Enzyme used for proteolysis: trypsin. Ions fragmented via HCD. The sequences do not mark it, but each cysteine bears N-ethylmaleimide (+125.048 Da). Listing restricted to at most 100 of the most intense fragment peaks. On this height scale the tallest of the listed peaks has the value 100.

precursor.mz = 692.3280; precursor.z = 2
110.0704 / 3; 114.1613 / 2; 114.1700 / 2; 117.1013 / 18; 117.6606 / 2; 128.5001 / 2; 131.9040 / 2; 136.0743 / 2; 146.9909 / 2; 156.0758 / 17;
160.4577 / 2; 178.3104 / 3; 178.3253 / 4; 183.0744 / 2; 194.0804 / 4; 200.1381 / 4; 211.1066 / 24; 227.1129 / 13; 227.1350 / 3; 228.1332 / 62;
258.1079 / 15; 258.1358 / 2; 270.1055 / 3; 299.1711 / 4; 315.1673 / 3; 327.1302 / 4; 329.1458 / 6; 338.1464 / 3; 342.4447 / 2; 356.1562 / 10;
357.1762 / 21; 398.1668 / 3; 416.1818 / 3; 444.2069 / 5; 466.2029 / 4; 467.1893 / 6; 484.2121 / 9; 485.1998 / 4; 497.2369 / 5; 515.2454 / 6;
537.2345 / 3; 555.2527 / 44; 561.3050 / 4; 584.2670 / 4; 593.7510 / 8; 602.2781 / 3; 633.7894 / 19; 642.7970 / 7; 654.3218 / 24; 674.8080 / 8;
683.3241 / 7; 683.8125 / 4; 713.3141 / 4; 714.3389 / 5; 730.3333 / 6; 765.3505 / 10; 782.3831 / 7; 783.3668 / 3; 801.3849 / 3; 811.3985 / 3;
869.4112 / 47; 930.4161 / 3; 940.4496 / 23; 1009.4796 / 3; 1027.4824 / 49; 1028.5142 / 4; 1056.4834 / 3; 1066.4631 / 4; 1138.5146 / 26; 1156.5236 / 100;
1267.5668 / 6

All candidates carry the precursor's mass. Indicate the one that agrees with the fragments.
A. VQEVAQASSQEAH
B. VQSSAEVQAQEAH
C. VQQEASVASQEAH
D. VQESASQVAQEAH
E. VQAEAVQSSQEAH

It's D: VQESASQVAQEAH. In terms of matched b and y ions, the counts are 10 for A, 13 for B, 8 for C, 19 for D and 9 for E.

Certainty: very high
Assignments:
110.0704 H immonium
156.0758 y1
200.1381 a2
211.1066 b2-NH3
227.1129 y2
228.1332 b2
258.1079 internal QE
299.1711 internal QVA
315.1673 internal SQV
329.1458 internal AQE
338.1464 y3-H2O
356.1562 y3
357.1762 b3
444.2069 b4
466.2029 y4-H2O
467.1893 y4-NH3
484.2121 y4
497.2369 b5-H2O
515.2454 b5
537.2345 y5-H2O
555.2527 y5
584.2670 b6-H2O
602.2781 b6
633.7894 y12-H2O^2
642.7970 y12^2
654.3218 y6
683.3241 prec-H2O^2
683.8125 prec-NH3^2
713.3141 b7-NH3
730.3333 b7
765.3505 y7-NH3
782.3831 y7
811.3985 b8-H2O
869.4112 y8
940.4496 y9
1009.4796 y10-H2O
1027.4824 y10
1028.5142 b10
1138.5146 y11-H2O
1156.5236 y11
1267.5668 y12-NH3